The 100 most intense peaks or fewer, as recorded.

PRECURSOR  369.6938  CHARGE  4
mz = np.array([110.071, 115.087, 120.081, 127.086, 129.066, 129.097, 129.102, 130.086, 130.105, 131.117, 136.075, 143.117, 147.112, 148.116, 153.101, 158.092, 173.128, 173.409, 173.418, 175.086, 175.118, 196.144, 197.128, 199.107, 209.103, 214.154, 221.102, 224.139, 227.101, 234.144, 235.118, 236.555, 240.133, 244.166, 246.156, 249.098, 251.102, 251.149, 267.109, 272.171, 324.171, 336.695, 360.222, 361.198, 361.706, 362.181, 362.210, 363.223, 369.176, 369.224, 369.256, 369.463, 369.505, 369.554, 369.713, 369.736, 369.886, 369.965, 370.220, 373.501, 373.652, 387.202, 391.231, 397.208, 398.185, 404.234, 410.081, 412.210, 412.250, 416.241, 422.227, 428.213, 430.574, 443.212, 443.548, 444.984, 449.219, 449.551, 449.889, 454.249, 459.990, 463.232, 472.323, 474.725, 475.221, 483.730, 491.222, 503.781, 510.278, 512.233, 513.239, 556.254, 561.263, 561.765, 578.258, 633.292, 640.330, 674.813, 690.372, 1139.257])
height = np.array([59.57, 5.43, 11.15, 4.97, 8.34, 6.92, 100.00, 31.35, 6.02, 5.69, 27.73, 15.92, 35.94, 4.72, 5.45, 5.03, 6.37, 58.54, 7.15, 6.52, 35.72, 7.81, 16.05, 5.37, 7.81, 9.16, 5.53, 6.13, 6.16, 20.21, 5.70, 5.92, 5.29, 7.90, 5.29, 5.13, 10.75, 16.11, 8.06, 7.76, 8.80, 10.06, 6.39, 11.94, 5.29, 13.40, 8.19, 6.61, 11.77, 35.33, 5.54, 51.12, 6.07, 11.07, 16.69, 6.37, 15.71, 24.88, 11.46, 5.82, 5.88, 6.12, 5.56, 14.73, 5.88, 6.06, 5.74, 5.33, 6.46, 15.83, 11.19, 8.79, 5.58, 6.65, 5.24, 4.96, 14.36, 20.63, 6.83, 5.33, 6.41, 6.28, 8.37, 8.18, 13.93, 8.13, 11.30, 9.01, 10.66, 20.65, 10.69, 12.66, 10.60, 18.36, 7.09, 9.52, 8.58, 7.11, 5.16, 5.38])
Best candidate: LQLHESQKDYSK, almost certain
Mods: none | Formula: C64H102N18O22 | Theoretical neutral mass: 1474.7416 Da | Mass error: +3.0 ppm | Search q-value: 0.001 | Protein: Isoform 2 of Src substrate cortactin (CTTN, Q14247-2) | Stretches of unproven order: L1-Q2, H4-E5, S6-Q7
Marked peaks:
110.071 imm. H
129.102 y1-H2O
130.086 y1-NH3
130.105 y1-H2O iso1
136.075 imm. Y
147.112 y1
148.116 y1 iso1
199.107 y3 2+
214.154 a2
224.139 b2-H2O
234.144 y2
397.208 y3
412.210 y10 3+
428.213 y7 2+
483.730 y8-H2O 2+
512.233 y4
513.239 y4 iso1
561.263 y9 2+
640.330 y5

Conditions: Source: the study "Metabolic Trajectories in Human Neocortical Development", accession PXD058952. The sample analysed here came from Homo sapiens. The digesting enzyme was trypsin. Instrument = Orbitrap Fusion; fragmentation = HCD.